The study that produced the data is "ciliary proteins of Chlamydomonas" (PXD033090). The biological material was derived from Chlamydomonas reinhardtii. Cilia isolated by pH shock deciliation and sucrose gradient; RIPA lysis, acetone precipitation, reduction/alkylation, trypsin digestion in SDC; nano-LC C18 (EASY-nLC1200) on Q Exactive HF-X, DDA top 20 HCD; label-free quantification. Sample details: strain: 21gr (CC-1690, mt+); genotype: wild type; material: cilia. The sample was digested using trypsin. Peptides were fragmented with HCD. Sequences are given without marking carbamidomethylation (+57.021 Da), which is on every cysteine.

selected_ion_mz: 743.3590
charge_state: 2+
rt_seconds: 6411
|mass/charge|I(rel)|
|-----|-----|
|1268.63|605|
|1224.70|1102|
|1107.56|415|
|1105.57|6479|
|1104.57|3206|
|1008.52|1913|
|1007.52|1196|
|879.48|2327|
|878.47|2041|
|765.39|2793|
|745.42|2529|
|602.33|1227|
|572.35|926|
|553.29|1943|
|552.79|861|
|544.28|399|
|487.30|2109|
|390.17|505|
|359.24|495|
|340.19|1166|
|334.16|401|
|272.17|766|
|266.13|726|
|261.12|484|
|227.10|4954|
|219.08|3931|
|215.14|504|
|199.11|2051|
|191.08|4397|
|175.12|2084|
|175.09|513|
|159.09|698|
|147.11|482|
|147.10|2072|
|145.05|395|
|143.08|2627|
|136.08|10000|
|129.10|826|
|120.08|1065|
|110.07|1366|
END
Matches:
#1 SMYPEIYDQALR	very strong, 99%
Modified residues: none; Theoretical neutral mass: 1484.6970 Da; Precursor error: +4.4 ppm; Protein: Flagellar associated protein (CHLRE_16g654150v5, A0A2K3CT22); Protein positions: 250-261; Order not shown by the fragments: S1-M2, A10-L11
Fragment matches: immonium Y = 136.08, y1 = 175.12, a2 = 191.08, internal PE-CO = 199.11, b2 = 219.08, internal PE = 227.10, internal YP = 261.12, internal PEI = 340.19, y3 = 359.24, internal YPE = 390.17, y4 = 487.30, y9 2+ = 552.79, y5 = 602.33, y6 = 765.39, y7 = 878.47, y8 = 1007.52, y9 = 1104.57